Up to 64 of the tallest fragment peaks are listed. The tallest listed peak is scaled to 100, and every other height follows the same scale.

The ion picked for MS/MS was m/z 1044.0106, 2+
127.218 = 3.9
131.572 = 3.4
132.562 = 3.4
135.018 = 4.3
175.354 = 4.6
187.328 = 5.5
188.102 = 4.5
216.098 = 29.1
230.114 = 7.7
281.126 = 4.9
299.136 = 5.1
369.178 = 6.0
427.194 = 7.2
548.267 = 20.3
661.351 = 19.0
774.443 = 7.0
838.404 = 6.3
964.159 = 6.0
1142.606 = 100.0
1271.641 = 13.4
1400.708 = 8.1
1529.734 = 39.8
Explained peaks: y5 at 548.267; y6 +L at 661.351; y7 +I at 774.443; y11 at 1142.606; y12 +E at 1271.641; y14 +EE at 1529.734; b2 +NT at 216.098; b3-H2O at 299.136; b4-H2O at 427.194; a2 at 188.102; int. TQ at 230.114; int. EPAA at 369.178
Proposed peptides:
* NTTQIEEEPAAEILNESAK (90%)
Modifications: none
Formula: C87H143N23O36
Error: +0.0 ppm
Share of listed intensity explained: 84%
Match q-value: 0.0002
From protein: Protein slender lobes-like (LOC113502523, A0A7E5WGU7)
Residues whose order the peaks leave open: N1-T2, T3-I5, P9-E12, N15-K19

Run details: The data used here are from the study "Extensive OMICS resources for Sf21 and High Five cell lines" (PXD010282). Species in the dataset: Spodoptera frugiperda and Trichoplusia ni. Conditions of this sample: strain: High Five; material: cells; extract: tryptic peptides, high pH reversed-phase prefractionated; method: MaxQuant Andromeda peak list, HCD FTMS. Peptides were generated by digestion with trypsin. The software merged each recognised isotope cluster into one peak at charge 1.